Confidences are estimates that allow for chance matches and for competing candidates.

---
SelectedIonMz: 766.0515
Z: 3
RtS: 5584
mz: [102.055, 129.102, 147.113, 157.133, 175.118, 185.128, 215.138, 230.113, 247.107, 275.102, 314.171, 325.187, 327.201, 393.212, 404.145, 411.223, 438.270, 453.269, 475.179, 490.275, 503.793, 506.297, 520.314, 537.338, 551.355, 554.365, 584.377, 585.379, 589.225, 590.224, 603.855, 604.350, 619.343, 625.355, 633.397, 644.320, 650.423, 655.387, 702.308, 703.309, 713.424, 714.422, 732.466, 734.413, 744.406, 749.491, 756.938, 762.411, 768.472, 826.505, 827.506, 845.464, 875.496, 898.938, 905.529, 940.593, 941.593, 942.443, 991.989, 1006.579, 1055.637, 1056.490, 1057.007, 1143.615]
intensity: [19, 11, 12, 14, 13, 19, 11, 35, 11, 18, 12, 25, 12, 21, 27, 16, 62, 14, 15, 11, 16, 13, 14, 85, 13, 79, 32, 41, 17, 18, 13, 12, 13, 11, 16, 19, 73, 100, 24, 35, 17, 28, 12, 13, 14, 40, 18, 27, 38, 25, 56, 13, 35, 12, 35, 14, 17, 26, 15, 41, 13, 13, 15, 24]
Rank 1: LAEVSNSIIDQC(+57.02)VAQGVPFAR and a sodium ion in place of a proton (+21.982 Da), position not fixed by the fragments
Posterior probability: 40%
Neutral mass: 2295.133 Da
Identified fragments:
mz,ion
102.055,imm(E)
157.133,a2
175.118,y1
185.128,b2
314.171,b3
490.275,y4
845.464,y8
898.938,y16++
991.989,y18++

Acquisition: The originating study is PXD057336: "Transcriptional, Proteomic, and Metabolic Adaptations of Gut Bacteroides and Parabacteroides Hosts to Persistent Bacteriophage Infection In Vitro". Protease used: trypsin. Data were collected with HCD fragmentation on Orbitrap Exploris 480.